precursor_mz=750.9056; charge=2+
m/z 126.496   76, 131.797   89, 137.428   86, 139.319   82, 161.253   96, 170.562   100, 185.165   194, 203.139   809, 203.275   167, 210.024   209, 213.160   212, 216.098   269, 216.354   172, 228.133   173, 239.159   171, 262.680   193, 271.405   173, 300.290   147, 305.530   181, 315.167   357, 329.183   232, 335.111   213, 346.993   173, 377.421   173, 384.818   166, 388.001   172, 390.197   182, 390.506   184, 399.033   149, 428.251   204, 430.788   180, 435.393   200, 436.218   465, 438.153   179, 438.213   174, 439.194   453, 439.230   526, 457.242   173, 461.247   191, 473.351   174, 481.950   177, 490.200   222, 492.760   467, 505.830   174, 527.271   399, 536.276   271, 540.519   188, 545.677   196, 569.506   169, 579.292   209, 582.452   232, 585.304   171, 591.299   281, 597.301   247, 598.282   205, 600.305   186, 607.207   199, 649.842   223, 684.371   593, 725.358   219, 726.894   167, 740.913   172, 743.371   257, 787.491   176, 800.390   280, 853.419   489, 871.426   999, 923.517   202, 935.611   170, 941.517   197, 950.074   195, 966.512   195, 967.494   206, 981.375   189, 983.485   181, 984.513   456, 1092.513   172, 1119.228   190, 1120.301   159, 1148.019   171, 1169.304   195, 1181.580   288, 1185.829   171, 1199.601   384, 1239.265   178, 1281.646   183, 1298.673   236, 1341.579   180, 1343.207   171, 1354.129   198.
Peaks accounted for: no assignments
Best candidate: no peptide assigned
Observed mass: 1499.797 Da

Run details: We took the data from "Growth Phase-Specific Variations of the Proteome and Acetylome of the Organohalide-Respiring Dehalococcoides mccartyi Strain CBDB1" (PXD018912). The sample was prepared from Dehalococcoides mccartyi CBDB1. Sample details: strain: CBDB1; material: cells; medium: carbonate-buffered synthetic medium with acetate, hydrogen and 1,2,3-trichlorobenzene. Protease used: trypsin.